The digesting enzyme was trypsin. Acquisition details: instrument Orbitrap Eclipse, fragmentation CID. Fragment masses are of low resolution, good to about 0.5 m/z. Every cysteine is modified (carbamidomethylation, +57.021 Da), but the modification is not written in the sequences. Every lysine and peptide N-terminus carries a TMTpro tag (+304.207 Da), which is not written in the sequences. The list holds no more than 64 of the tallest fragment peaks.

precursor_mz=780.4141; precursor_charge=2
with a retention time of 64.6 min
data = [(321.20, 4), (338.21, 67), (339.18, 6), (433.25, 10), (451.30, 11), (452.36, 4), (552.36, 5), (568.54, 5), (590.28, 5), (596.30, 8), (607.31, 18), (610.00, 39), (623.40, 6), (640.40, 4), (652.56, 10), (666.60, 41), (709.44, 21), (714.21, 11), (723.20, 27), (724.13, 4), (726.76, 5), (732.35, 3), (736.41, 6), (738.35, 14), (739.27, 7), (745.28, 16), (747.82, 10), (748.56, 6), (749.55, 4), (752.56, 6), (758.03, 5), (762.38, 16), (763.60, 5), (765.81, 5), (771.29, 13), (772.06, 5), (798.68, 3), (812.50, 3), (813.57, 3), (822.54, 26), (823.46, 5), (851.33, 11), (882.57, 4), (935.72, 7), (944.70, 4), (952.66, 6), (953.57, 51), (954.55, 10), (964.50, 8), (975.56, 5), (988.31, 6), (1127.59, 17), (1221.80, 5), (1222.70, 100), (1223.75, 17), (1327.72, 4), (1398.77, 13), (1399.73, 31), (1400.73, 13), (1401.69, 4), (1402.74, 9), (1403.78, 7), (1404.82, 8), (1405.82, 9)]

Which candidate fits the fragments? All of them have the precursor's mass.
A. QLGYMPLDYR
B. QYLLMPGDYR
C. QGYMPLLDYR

The answer is QYLLMPGDYR, option B.

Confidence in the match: very strong
Ion assignments: 338.21 -> y2, 607.31 -> y5, 738.35 -> y6, 851.33 -> y7, 964.50 -> y8, 1127.59 -> y9, 433.25 -> b1, 596.30 -> b2, 709.44 -> b3, 822.54 -> b4, 953.57 -> b5, 1222.70 -> b8, 321.20 -> y2-NH3, 590.28 -> y5-NH3, 771.29 -> prec-H2O 2+, 739.27 -> y6 13C, 823.46 -> b4 13C, 954.55 -> b5 13C, 1223.75 -> b8 13C